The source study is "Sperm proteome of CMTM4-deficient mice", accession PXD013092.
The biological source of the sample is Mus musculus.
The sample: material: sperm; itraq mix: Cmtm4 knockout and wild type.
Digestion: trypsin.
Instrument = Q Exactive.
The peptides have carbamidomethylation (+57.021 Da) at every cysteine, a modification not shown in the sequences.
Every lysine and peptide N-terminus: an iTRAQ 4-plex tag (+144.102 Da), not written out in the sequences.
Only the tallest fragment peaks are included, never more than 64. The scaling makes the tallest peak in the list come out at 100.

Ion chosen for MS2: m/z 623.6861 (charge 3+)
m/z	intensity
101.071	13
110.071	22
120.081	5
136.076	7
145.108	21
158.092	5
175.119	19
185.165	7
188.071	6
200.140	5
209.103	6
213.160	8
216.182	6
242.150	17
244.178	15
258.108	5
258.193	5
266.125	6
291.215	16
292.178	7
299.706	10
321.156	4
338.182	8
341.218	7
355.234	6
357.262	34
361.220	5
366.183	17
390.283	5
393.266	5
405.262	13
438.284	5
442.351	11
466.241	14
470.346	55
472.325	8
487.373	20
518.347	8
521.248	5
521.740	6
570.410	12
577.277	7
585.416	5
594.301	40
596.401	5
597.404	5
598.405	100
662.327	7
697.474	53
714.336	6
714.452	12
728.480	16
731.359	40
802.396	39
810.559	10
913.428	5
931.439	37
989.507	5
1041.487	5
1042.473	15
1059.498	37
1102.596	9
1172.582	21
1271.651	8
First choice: VLLQVLQEAHQQYR, 0.99
Molecular formula: C81[13C]3H137N24[15N]O23
Precursor mass error: -1.4 ppm
Matched intensity: 81%
Cleavages seen: 13 of 13
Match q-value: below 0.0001
Protein: Sperm-associated antigen 17 (Spag17, Q5S003)
Residues: 793-806
Measured neutral mass: 1868.036 Da
Order not fixed by the main ion series: none
Peaks accounted for: 101.071 = imm(Q), 110.071 = imm(H), 136.076 = imm(Y), 145.108 = cleaved tag, 158.092 = y1-NH3, 175.119 = y1, 185.165 = int VL-CO, 209.103 = int AH, 213.160 = int VL, 216.182 = a1, 242.150 = int LQ, 244.178 = b1, 258.108 = int QE, 266.125 = int HQ, 321.156 = y2-NH3, 338.182 = y2, 341.218 = int LQV, 355.234 = int LLQ, 357.262 = b2, 366.183 = y5^2, 442.351 = a3, 466.241 = y3, 470.346 = b3, 521.248 = y8-H2O^2, 521.740 = y8-NH3^2, 570.410 = a4, 577.277 = y4-NH3, 594.301 = y4, 598.405 = b4, 697.474 = b5, 714.336 = y5-NH3, 731.359 = y5, 802.396 = y6, 810.559 = b6, 913.428 = y7-H2O, 931.439 = y7, 1041.487 = y8-H2O, 1042.473 = y8-NH3, 1059.498 = y8, 1172.582 = y9, 1271.651 = y10